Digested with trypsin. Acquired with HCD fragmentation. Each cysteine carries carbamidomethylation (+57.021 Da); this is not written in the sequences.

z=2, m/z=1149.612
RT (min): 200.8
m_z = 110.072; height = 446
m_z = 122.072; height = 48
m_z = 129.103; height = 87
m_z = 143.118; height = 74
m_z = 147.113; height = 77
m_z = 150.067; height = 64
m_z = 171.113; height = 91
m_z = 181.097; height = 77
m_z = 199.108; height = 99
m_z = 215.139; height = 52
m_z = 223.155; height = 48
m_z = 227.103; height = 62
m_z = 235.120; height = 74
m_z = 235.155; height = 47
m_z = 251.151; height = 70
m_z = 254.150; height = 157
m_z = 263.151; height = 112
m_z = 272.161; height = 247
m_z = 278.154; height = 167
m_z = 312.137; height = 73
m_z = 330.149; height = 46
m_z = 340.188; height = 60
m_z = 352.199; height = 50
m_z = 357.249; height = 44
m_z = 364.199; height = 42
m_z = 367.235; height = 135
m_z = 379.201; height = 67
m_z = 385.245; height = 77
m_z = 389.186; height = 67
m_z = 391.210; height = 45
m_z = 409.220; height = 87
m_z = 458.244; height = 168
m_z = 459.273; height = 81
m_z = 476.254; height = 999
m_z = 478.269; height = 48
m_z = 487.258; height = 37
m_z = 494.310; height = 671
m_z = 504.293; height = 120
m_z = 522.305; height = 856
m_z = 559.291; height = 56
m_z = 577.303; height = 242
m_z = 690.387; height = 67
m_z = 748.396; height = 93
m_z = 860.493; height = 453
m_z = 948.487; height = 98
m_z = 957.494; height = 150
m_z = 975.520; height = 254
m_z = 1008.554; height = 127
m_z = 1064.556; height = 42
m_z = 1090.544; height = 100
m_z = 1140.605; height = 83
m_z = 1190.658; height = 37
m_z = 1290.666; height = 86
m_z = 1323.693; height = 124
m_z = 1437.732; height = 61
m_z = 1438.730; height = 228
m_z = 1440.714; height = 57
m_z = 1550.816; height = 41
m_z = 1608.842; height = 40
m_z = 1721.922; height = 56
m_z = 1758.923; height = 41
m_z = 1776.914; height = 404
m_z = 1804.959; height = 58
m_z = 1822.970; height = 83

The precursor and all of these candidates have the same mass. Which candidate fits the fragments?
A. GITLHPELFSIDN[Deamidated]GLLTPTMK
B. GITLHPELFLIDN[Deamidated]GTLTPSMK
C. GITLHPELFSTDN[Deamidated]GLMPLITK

The answer is A.

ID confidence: 0.99
Peak assignments: 110.072 (Imm-H), 129.103 (y1-H2O), 143.118 (a2), 147.113 (y1), 171.113 (b2), 181.097 (TP-H2O internal), 199.108 (TP internal), 215.139 (IT internal), 223.155 (LH-CO internal), 227.103 (PE internal), 235.120 (HP internal), 251.151 (LH internal), 254.150 (b3-H2O), 272.161 (b3), 278.154 (y2), 312.137 (PTM-H2O internal), 330.149 (PTM internal), 340.188 (PEL internal), 352.199 (TLH internal), 357.249 (a4), 367.235 (b4-H2O), 379.201 (y3), 385.245 (b4), 458.244 (y4-H2O), 476.254 (y4), 487.258 (PELF internal), 494.310 (a5), 504.293 (b5-H2O), 522.305 (b5), 559.291 (y5-H2O), 577.303 (y5), 690.387 (y6), 748.396 (b7), 860.493 (y8), 948.487 (y17-H2O++), 957.494 (y17++), 975.520 (y9), 1008.554 (b9), 1064.556 (y19++), 1090.544 (y10), 1140.605 (precursor-H2O++), 1190.658 (b11-H2O), 1290.666 (y12), 1323.693 (b12), 1437.732 (y13), 1438.730 (b13), 1550.816 (y14), 1608.842 (b15), 1721.922 (b16), 1776.914 (y16), 1804.959 (b17-H2O), 1822.970 (b17)